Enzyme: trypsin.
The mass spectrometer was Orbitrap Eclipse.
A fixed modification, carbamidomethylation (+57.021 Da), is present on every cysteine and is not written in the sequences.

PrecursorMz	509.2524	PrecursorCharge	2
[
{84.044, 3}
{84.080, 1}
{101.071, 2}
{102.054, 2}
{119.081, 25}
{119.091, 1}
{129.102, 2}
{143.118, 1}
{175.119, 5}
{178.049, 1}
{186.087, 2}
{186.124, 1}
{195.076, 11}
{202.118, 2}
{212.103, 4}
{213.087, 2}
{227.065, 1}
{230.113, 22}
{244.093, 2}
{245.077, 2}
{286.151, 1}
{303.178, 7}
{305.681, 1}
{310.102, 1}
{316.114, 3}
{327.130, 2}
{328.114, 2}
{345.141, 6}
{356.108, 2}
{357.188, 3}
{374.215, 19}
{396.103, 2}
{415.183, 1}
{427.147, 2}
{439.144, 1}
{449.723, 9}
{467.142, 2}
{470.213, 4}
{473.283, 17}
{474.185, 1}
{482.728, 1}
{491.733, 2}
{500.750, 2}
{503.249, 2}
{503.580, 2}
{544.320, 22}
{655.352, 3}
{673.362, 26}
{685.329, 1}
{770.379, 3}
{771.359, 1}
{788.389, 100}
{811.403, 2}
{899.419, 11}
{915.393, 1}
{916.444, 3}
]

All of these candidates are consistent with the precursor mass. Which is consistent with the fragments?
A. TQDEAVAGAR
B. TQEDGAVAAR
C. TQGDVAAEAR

Choice A, TQDEAVAGAR. In terms of matched b and y ions, the counts are 11 for A, 6 for B and 4 for C.

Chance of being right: 0.99
Fragment ions:
ion	m/z
immonium E-H2O	84.044
immonium Q	101.071
immonium E	102.054
y1+	175.119
a2+	202.118
b2-H2O+	212.103
b2-NH3+	213.087
internal DE-H2O	227.065
b2+	230.113
internal QD	244.093
internal DE	245.077
y3-NH3+	286.151
y3+	303.178
internal DEA	316.114
b3-H2O+	327.130
b3-NH3+	328.114
b3+	345.141
y4-NH3+	357.188
y4+	374.215
internal DEAV	415.183
y9-H2O++	449.723
y5+	473.283
b4+	474.185
y6+	544.320
y7-H2O+	655.352
y7+	673.362
y8-H2O+	770.379
y8-NH3+	771.359
y8+	788.389
y9-NH3+	899.419
y9+	916.444